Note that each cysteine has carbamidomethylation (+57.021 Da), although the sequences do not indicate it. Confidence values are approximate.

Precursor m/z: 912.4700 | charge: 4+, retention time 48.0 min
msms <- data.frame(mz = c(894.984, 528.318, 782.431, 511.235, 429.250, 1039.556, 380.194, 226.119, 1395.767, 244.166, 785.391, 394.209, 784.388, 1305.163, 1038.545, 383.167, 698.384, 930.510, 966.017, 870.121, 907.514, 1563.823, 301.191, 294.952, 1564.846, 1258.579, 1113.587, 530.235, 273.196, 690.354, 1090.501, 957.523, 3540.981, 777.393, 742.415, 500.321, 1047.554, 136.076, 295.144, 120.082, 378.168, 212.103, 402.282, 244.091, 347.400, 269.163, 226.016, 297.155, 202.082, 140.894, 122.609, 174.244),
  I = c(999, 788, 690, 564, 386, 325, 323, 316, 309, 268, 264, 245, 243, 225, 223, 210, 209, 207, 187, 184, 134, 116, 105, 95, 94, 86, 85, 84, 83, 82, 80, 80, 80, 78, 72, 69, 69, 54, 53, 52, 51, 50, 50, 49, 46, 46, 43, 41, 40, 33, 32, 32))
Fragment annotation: 244.166: y2 +PK | 742.415: y7 | 957.523: y9 +SK | 1395.767: y15 | 698.384: y15^2 | 1563.823: y17 +PA | 782.431: y17^2 | 894.984: y19^2 +PQ | 930.510: y20^2 +A | 966.017: y21^2 +A | 1039.556: y22^2 +F | 226.119: internal APG | 297.155: internal APQ | 380.194: internal PPGQ | 383.167: internal PNGN | 394.209: internal APQP | 511.235: internal PPGQM | 530.235: internal PNGNF | 120.082: imm F
Top hit: [Acetyl]-IFQVPPGQMPNGNFFAAPQPAPGAAAASKPNSTVPK
Est. probability: 90%
Also possible: nothing close
Calculated monoisotopic mass: 3645.8402 Da
Mass error: +2.9 ppm
Bond coverage: 9 of 35
Observed mass: 3645.851 Da
Stretches of unproven order: I1-F14, P18-Q19, P20-A21, P22-A27, S28-K29, P30-V34, P35-K36

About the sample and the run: The sample comes from Homo sapiens. Peptides were generated by digestion with trypsin. MS2 fragmentation method: HCD.